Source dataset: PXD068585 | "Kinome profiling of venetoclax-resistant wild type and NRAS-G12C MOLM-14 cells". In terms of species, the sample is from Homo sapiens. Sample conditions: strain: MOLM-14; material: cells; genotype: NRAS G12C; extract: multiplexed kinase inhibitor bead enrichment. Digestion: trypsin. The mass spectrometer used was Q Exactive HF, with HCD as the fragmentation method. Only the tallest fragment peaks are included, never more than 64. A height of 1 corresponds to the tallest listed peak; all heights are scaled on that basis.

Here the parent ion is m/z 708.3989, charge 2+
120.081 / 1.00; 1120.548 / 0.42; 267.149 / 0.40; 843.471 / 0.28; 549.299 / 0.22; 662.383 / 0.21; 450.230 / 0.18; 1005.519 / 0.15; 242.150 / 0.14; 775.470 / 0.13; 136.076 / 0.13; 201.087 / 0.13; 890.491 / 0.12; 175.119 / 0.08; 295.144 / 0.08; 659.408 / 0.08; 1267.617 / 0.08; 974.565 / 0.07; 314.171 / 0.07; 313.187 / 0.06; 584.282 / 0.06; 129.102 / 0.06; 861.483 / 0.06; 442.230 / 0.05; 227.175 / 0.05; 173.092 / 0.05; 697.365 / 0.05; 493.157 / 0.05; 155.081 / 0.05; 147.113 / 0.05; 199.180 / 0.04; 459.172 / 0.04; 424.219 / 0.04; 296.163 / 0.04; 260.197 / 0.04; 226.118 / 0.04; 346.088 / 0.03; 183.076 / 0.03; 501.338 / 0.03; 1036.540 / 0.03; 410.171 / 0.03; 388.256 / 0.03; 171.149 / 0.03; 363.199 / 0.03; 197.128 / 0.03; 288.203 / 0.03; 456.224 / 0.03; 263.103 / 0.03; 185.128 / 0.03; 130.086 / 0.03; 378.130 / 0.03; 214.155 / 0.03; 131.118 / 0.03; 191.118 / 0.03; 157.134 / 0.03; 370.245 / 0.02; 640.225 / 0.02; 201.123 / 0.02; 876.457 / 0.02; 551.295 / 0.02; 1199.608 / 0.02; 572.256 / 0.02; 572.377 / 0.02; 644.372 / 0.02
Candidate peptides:
* EALQLW[+15.9949]SALQLK 0.90
PTMs: oxidation on W6
Calculated mass: 1414.7820 Da
Mass error: +0.9 ppm
Intensity explained: 21%
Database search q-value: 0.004
Taxon: Homo sapiens
Measured neutral mass: 1414.783 Da
Peak identities:
120.081 / 1.00 [unassigned]; 1120.548 / 0.42 [unassigned]; 267.149 / 0.40 [unassigned]; 843.471 / 0.28 [y7-H2O]; 549.299 / 0.22 [unassigned]; 662.383 / 0.21 [unassigned]; 450.230 / 0.18 [unassigned]; 1005.519 / 0.15 [unassigned]; 242.150 / 0.14 [unassigned]; 775.470 / 0.13 [unassigned]; 136.076 / 0.13 [unassigned]; 201.087 / 0.13 [b2]; 890.491 / 0.12 [unassigned]; 175.119 / 0.08 [unassigned]; 295.144 / 0.08 [unassigned]; 659.408 / 0.08 [y6]; 1267.617 / 0.08 [unassigned]; 974.565 / 0.07 [y8]; 314.171 / 0.07 [b3]; 313.187 / 0.06 [unassigned]; 584.282 / 0.06 [unassigned]; 129.102 / 0.06 [y1-H2O]; 861.483 / 0.06 [y7]; 442.230 / 0.05 [b4]; 227.175 / 0.05 [unassigned]; 173.092 / 0.05 [a2]; 697.365 / 0.05 [unassigned]; 493.157 / 0.05 [unassigned]; 155.081 / 0.05 [unassigned]; 147.113 / 0.05 [y1]; 199.180 / 0.04 [unassigned]; 459.172 / 0.04 [unassigned]; 424.219 / 0.04 [b4-H2O]; 296.163 / 0.04 [b3-H2O]; 260.197 / 0.04 [y2]; 226.118 / 0.04 [unassigned]; 346.088 / 0.03 [unassigned]; 183.076 / 0.03 [b2-H2O]; 501.338 / 0.03 [y4]; 1036.540 / 0.03 [unassigned]; 410.171 / 0.03 [unassigned]; 388.256 / 0.03 [y3]; 171.149 / 0.03 [unassigned]; 363.199 / 0.03 [unassigned]; 197.128 / 0.03 [unassigned]; 288.203 / 0.03 [unassigned]; 456.224 / 0.03 [unassigned]; 263.103 / 0.03 [unassigned]; 185.128 / 0.03 [unassigned]; 130.086 / 0.03 [y1-NH3]; 378.130 / 0.03 [unassigned]; 214.155 / 0.03 [unassigned]; 131.118 / 0.03 [unassigned]; 191.118 / 0.03 [unassigned]; 157.134 / 0.03 [unassigned]; 370.245 / 0.02 [y3-H2O]; 640.225 / 0.02 [unassigned]; 201.123 / 0.02 [unassigned]; 876.457 / 0.02 [unassigned]; 551.295 / 0.02 [unassigned]; 1199.608 / 0.02 [unassigned]; 572.256 / 0.02 [unassigned]; 572.377 / 0.02 [y5]; 644.372 / 0.02 [unassigned]